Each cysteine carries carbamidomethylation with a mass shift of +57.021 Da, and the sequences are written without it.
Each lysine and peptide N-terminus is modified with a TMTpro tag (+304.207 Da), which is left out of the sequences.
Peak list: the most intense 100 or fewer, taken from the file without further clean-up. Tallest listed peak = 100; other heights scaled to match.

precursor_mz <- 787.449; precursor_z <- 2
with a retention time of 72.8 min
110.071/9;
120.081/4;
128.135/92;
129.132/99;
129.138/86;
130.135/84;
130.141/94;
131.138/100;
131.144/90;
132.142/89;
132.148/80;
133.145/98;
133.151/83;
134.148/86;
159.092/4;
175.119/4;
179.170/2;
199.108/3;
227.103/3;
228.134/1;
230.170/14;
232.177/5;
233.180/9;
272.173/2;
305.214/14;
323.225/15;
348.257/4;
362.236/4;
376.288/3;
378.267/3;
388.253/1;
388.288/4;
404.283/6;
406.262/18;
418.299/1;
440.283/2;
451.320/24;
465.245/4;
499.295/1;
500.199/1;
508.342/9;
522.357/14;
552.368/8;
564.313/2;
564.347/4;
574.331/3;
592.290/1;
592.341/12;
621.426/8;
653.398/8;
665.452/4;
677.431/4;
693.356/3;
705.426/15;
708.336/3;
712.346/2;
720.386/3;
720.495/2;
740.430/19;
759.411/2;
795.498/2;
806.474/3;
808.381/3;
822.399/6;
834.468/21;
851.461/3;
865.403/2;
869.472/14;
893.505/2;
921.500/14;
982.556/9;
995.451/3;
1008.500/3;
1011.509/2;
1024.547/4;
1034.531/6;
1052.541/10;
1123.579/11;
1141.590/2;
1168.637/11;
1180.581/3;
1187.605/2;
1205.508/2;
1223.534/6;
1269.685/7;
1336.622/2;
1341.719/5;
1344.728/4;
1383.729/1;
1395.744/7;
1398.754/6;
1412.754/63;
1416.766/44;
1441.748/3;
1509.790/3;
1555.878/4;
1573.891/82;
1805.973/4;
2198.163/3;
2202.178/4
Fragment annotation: 451.320 = y1 | 522.357 = y2 | 653.398 = y3 | 740.430 = y4 | 869.472 = y5 | 982.556 = y6 | 1168.637 = y7 | 406.262 = b1 | 592.341 = b2 | 705.426 = b3 | 834.468 = b4 | 921.500 = b5 | 1052.541 = b6 | 1123.579 = b7 | 851.461 = y5-18 | 574.331 = b2-18 | 1034.531 = b6-18 | 378.267 = a1 | 564.347 = a2 | 677.431 = a3 | 806.474 = a4 | 893.505 = a5 | 1024.547 = a6 | 1573.891 = prec | 159.092 = imm. W | 305.214 = intact tag | 128.135 = reporter ion | 129.132 = reporter ion | 129.138 = reporter ion | 130.135 = reporter ion | 130.141 = reporter ion | 131.138 = reporter ion | 131.144 = reporter ion | 132.142 = reporter ion | 132.148 = reporter ion | 133.145 = reporter ion | 133.151 = reporter ion | 134.148 = reporter ion
Candidate sequences:
1) TWLESMAK	very high
Monoisotopic mass: 1572.8831 Da; Intensity explained: 80%; Backbone bonds with an ion: 7 of 7; From protein: Dedicator of cytokinesis 10 (Dock10, A0ABK0KZN9); Residues: 1714-1721; Species: Rattus norvegicus; Measured neutral mass: 1572.883 Da

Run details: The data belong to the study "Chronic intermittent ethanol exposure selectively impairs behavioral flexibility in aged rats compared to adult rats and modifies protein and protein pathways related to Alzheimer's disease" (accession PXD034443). This one is from Rattus norvegicus. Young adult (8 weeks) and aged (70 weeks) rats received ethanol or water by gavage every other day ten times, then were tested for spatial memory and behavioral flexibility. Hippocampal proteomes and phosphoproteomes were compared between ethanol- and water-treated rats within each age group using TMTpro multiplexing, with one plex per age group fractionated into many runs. The sample: material: hippocampus; time: aged (70 weeks old at start); tmt mix: ethanol gavage and water gavage rats; fraction: 14. Digested with trypsin. Instrument for these spectra: Q Exactive HF.